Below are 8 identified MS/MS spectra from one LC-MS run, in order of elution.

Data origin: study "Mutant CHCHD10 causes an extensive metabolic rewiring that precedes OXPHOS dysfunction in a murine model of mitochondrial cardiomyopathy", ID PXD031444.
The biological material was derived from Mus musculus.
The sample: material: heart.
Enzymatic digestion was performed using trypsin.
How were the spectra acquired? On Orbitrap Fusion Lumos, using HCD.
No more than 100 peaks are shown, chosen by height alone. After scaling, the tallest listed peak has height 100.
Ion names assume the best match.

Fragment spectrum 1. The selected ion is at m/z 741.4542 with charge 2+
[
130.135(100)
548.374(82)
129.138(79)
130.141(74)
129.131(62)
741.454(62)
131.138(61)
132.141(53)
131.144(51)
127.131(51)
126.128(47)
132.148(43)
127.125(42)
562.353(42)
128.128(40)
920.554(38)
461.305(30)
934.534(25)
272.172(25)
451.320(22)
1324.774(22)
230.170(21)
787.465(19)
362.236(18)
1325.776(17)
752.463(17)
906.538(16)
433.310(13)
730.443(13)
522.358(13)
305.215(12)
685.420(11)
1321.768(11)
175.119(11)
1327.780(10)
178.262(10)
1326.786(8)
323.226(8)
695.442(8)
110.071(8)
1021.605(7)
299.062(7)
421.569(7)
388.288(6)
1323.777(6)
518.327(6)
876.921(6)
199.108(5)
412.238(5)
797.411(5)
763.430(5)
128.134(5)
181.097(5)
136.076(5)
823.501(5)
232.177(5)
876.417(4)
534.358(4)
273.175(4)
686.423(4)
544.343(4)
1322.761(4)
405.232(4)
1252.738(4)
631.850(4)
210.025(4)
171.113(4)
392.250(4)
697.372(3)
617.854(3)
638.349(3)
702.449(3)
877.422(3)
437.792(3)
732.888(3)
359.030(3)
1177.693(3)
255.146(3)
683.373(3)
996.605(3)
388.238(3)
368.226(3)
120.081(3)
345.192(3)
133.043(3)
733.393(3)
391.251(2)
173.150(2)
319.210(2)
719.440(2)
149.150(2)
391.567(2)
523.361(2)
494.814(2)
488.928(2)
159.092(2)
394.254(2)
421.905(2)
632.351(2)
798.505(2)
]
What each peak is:
130.135,tag reporter
548.374,y2
129.138,tag reporter
130.141,tag reporter
129.131,tag reporter
741.454,p²⁺
131.138,tag reporter
132.141,tag reporter
131.144,tag reporter
127.131,tag reporter
126.128,tag reporter
132.148,tag reporter
127.125,tag reporter
562.353,b3
128.128,tag reporter
920.554,y6
461.305,b2
934.534,b7
451.320,y1
787.465,b6
362.236,b1
752.463,y4
906.538,a7
433.310,a2
730.443,b5
305.215,tag ion
695.442,y3
1021.605,y7
199.108,int TP
128.134,tag reporter
181.097,int TP-H2O
823.501,y5
534.358,a3
544.343,b3-H2O
171.113,int TP-CO
702.449,a5
368.226,y4-NH3²⁺
120.081,F immonium
Best hit: [TMTpro]-GVTPAGFPK[TMTpro]
Posterior probability: 0.99
Next best: none found
Modified residues: a TMTpro tag on the N-terminus and a TMTpro tag on K9; Chemical formula: C57[13C]14H114N12[15N]4O17; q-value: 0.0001

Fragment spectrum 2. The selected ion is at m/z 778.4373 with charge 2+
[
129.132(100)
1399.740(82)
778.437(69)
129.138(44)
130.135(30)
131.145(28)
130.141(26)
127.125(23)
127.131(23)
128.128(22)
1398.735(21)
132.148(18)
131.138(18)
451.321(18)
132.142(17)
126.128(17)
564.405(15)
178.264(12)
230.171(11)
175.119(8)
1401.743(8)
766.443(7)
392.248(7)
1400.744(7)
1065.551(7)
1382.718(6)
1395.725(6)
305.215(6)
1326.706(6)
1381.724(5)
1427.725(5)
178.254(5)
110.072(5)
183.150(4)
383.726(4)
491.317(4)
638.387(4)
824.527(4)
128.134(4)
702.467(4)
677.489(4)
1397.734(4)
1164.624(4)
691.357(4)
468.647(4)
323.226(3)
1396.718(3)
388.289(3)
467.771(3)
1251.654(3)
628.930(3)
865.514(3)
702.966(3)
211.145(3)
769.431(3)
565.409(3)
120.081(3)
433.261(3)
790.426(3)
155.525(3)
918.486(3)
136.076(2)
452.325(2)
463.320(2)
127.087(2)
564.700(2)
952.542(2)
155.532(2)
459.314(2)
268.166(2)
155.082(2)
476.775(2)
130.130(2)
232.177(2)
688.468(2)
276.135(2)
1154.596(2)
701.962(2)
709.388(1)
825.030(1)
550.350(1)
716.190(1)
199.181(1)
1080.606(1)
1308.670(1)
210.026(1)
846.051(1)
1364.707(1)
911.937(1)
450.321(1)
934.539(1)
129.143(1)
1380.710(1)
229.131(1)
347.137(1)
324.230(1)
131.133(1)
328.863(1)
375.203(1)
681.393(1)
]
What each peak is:
129.132,tag reporter
778.437,p²⁺
129.138,tag reporter
130.135,tag reporter
131.145,tag reporter
130.141,tag reporter
127.125,tag reporter
127.131,tag reporter
128.128,tag reporter
132.148,tag reporter
131.138,tag reporter
132.142,tag reporter
126.128,tag reporter
175.119,y1
766.443,b4
392.248,b1
1065.551,y9
305.215,tag ion
491.317,b2
638.387,b3
128.134,tag reporter
1164.624,y10
691.357,y6
865.514,b5
769.431,p-H2O²⁺
120.081,F immonium
790.426,y7
918.486,y8
463.320,a2
952.542,b6
130.130,tag reporter
1080.606,b7
934.539,b6-H2O
129.143,tag reporter
229.131,y2-NH3
131.133,tag reporter
Best hit: [TMTpro]-SVFQVSQMVAR
Posterior probability: 0.99
Next best: none found
Modified residues: a TMTpro tag on the N-terminus; Chemical formula: C62[13C]7H115N17[15N]2O19S; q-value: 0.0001

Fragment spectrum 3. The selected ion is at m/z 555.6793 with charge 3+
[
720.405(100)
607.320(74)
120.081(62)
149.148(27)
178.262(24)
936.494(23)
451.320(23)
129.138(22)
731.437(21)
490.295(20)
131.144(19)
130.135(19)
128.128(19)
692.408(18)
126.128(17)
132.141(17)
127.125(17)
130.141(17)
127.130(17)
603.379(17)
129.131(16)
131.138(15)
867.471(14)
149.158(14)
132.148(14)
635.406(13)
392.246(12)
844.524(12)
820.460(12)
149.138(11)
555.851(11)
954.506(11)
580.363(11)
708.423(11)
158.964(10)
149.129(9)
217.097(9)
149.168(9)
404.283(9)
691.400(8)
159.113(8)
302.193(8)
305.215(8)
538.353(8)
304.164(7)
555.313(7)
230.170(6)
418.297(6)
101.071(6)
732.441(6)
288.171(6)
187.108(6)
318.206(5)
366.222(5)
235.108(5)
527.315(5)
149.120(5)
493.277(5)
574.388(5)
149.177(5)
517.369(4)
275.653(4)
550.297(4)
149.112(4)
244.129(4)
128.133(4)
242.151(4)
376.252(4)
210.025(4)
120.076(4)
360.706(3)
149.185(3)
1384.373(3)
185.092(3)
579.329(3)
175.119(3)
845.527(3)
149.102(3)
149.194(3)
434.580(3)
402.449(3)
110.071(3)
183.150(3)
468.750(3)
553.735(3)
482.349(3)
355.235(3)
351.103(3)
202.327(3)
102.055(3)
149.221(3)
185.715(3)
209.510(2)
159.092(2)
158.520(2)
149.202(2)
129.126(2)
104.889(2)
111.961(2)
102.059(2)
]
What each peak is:
451.320,y1
129.138,tag reporter
731.437,b4
490.295,b2
131.144,tag reporter
130.135,tag reporter
128.128,tag reporter
126.128,tag reporter
132.141,tag reporter
127.125,tag reporter
130.141,tag reporter
127.130,tag reporter
603.379,b3
129.131,tag reporter
131.138,tag reporter
132.148,tag reporter
844.524,b5
580.363,y2
708.423,y3
691.400,y3-NH3
305.215,tag ion
101.071,Q immonium
732.441,b4 iso1
128.133,tag reporter
845.527,b5 iso1
102.055,E immonium
129.126,tag reporter
Best hit: [TMTpro]-NALQLLQEK[TMTpro]
Posterior probability: 0.98
Next best: none found
Modified residues: a TMTpro tag on the N-terminus and a TMTpro tag on K9; Chemical formula: C62[13C]14H131N15[15N]4O21; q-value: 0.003

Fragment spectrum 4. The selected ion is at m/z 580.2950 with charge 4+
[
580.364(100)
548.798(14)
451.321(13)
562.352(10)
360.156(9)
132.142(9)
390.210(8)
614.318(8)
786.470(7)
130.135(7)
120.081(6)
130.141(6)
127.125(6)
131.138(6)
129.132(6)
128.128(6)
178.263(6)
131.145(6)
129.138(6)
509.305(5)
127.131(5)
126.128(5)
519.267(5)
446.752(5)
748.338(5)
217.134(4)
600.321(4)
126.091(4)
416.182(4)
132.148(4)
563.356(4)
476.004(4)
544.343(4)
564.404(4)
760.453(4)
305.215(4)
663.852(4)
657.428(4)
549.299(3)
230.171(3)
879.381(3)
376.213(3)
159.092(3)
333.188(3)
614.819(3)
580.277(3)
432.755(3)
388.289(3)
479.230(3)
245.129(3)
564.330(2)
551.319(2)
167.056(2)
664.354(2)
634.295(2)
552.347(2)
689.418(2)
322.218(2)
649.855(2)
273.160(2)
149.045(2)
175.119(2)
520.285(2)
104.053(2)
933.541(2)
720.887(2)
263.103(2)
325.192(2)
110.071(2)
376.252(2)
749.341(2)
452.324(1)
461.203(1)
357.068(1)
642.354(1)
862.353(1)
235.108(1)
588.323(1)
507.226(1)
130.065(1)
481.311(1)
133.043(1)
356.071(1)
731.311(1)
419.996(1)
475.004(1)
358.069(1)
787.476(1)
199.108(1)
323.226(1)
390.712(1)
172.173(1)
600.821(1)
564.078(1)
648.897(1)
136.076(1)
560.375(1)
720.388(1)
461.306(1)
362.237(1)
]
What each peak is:
548.798,b7²⁺
132.142,tag reporter
390.210,b4²⁺
614.318,b8²⁺
130.135,tag reporter
120.081,F immonium
130.141,tag reporter
127.125,tag reporter
131.138,tag reporter
129.132,tag reporter
128.128,tag reporter
131.145,tag reporter
129.138,tag reporter
127.131,tag reporter
126.128,tag reporter
519.267,y4
446.752,b5²⁺
748.338,y6
132.148,tag reporter
305.215,tag ion
663.852,b9²⁺
549.299,b7²⁺ iso1
879.381,y7
159.092,W immonium
333.188,y3
614.819,b8²⁺ iso1
664.354,b9²⁺ iso1
634.295,y5
175.119,y1
520.285,b6²⁺
104.053,M immonium
720.887,b10²⁺ iso1
110.071,H immonium
376.252,b1
749.341,y6 iso1
642.354,b3
862.353,y7-NH3
731.311,y6-NH3
390.712,b4²⁺ iso1
720.388,b10²⁺
Best hit: [TMTpro]-AHEHIFGMVLMNDWSAR
Posterior probability: 0.99
Next best: none found
Modified residues: a TMTpro tag on the N-terminus; Chemical formula: C97[13C]7H157N27[15N]2O27S2; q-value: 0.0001

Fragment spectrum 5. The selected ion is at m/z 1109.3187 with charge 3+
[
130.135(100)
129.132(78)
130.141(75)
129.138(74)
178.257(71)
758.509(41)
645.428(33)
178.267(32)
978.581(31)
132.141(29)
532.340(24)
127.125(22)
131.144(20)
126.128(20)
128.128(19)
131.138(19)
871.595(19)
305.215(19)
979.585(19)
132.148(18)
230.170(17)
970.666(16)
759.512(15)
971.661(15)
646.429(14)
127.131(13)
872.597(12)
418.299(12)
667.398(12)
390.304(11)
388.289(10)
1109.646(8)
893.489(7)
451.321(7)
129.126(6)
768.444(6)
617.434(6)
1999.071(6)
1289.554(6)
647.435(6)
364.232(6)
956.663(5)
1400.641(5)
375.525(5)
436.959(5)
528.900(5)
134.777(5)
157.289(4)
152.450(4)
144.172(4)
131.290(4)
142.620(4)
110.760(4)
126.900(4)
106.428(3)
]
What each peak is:
130.135,tag reporter
129.132,tag reporter
130.141,tag reporter
129.138,tag reporter
758.509,b4
645.428,b3
978.581,y6
132.141,tag reporter
532.340,b2
127.125,tag reporter
131.144,tag reporter
126.128,tag reporter
128.128,tag reporter
131.138,tag reporter
871.595,b5
305.215,tag ion
979.585,y6 iso1
132.148,tag reporter
970.666,b6
759.512,b4 iso1
646.429,b3 iso1
127.131,tag reporter
872.597,b5 iso1
418.299,b1
667.398,y3
390.304,a1
451.321,y1
129.126,tag reporter
768.444,y4
617.434,a3
647.435,b3 iso2
Best hit: [TMTpro]-LNIIIVSEGAIDMQNK[TMTpro]PITSEK[TMTpro]
Posterior probability: 0.90
Next best: none found
Modified residues: a TMTpro tag on the N-terminus, a TMTpro tag on K16 and a TMTpro tag on K22; Chemical formula: C129[13C]21H256N30[15N]6O44S; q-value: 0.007

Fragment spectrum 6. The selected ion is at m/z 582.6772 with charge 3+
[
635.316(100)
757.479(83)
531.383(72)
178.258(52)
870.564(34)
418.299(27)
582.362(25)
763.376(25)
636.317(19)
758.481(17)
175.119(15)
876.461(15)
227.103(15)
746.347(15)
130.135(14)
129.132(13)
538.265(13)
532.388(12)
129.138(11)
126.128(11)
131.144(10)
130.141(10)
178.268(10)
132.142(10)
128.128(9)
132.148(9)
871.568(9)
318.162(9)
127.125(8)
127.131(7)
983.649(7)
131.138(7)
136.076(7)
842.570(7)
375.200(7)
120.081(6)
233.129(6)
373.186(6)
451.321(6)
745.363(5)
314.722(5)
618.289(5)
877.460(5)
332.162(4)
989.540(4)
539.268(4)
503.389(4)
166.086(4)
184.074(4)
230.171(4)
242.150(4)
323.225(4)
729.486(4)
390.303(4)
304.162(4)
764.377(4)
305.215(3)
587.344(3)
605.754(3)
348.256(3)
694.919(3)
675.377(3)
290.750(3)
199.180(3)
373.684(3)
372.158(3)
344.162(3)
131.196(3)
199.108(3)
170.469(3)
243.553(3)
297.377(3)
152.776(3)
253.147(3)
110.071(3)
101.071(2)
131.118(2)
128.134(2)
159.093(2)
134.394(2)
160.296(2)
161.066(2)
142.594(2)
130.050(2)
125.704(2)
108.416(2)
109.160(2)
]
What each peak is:
635.316,y5
757.479,b4
531.383,b2
870.564,b5
418.299,b1
763.376,y6
636.317,y5 iso1
758.481,b4 iso1
175.119,y1
876.461,y7
227.103,int PE
746.347,y6-NH3
130.135,tag reporter
129.132,tag reporter
538.265,y4
532.388,b2 iso1
129.138,tag reporter
126.128,tag reporter
131.144,tag reporter
130.141,tag reporter
132.142,tag reporter
128.128,tag reporter
132.148,tag reporter
871.568,b5 iso1
318.162,y5²⁺
127.125,tag reporter
127.131,tag reporter
983.649,b6
131.138,tag reporter
136.076,Y immonium
842.570,a5
375.200,y3
373.186,y6-H2O²⁺
745.363,y6-H2O
618.289,y5-NH3
877.460,y7 iso1
332.162,int PYA
989.540,y8
539.268,y4 iso1
503.389,a2
242.150,int LQ
729.486,a4
390.303,a1
304.162,y2
764.377,y6 iso1
305.215,tag ion
373.684,y6-H2O²⁺ iso1
199.108,int PE-CO
101.071,Q immonium
128.134,tag reporter
Best hit: [TMTpro]-LLPELLQPYAER
Posterior probability: 0.99
Next best: none found
Modified residues: a TMTpro tag on the N-terminus; Chemical formula: C75[13C]7H133N17[15N]2O22; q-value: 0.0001

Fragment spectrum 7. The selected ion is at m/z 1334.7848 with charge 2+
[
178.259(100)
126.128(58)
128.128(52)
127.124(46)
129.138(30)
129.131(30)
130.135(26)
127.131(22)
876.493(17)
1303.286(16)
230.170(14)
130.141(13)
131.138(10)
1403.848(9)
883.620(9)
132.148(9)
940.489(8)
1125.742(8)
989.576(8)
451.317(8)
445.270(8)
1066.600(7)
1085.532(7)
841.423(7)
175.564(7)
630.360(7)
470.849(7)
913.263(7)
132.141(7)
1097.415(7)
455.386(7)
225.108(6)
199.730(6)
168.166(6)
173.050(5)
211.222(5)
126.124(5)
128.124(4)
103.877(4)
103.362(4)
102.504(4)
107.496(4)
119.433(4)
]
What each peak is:
126.128,tag reporter
128.128,tag reporter
127.124,tag reporter
129.138,tag reporter
129.131,tag reporter
130.135,tag reporter
127.131,tag reporter
876.493,b7-CH4SO
130.141,tag reporter
131.138,tag reporter
1403.848,y6
883.620,y2
132.148,tag reporter
940.489,b7
1125.742,y4
989.576,b8-CH4SO
451.317,y1
445.270,b2-CH4SO
841.423,b6
132.141,tag reporter
126.124,tag reporter
128.124,tag reporter
Best hit: [TMTpro]-GM[Oxidation]GGAFVLVLYDEIK[TMTpro]K[TMTpro]
Posterior probability: 0.90
Next best: none found
Modified residues: a TMTpro tag on the N-terminus, oxidation on M2, a TMTpro tag on K15 and a TMTpro tag on K16; Chemical formula: C105[13C]21H205N21[15N]6O32S; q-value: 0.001

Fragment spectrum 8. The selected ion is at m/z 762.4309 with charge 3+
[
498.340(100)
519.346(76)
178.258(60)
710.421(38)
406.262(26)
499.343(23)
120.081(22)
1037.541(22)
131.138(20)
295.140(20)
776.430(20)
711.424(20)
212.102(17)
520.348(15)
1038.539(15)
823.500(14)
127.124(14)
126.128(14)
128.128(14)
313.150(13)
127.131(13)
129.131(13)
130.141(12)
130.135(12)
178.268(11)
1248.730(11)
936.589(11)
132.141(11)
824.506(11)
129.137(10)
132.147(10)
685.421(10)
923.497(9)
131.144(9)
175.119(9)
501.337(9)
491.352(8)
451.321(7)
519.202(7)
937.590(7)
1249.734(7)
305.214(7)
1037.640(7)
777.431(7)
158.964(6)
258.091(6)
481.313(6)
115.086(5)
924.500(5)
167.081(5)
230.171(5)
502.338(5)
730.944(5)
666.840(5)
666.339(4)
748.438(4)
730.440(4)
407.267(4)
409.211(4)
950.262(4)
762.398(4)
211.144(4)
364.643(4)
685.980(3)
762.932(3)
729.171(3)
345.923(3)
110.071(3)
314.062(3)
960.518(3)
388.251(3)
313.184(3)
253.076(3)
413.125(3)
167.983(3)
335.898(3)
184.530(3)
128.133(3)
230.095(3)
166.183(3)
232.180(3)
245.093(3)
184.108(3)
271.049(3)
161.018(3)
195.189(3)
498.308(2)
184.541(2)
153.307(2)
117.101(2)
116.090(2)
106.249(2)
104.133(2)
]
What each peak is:
498.340,y4
519.346,b2
710.421,y6
406.262,b1
499.343,y4 iso1
120.081,F immonium
1037.541,b6
131.138,tag reporter
295.140,int PNT-H2O
776.430,b4
711.424,y6 iso1
212.102,int NP
520.348,b2 iso1
1038.539,b6 iso1
823.500,y7
127.124,tag reporter
126.128,tag reporter
128.128,tag reporter
313.150,int PNT
127.131,tag reporter
129.131,tag reporter
130.141,tag reporter
130.135,tag reporter
1248.730,y11
936.589,y8
132.141,tag reporter
824.506,y7 iso1
129.137,tag reporter
132.147,tag reporter
923.497,b5
131.144,tag reporter
175.119,y1
501.337,b2-H2O
491.352,a2
519.202,int PC[Carbamidomethyl]FN
937.590,y8 iso1
1249.734,y11 iso1
305.214,tag ion
1037.640,y9
777.431,b4 iso1
258.091,int PC[Carbamidomethyl]
481.313,y4-NH3
924.500,b5 iso1
502.338,b2-H2O iso1
748.438,a4
407.267,b1 iso1
211.144,int IP
128.133,tag reporter
230.095,int PC[Carbamidomethyl]-CO
184.108,int NP-CO
Best hit: [TMTpro]-TIPC[Carbamidomethyl]FNPNTLLPDPLLR
Posterior probability: 0.99
Next best: none found
Modified residues: a TMTpro tag on the N-terminus and carbamidomethylation on C4; Chemical formula: C98[13C]7H170N24[15N]2O28S; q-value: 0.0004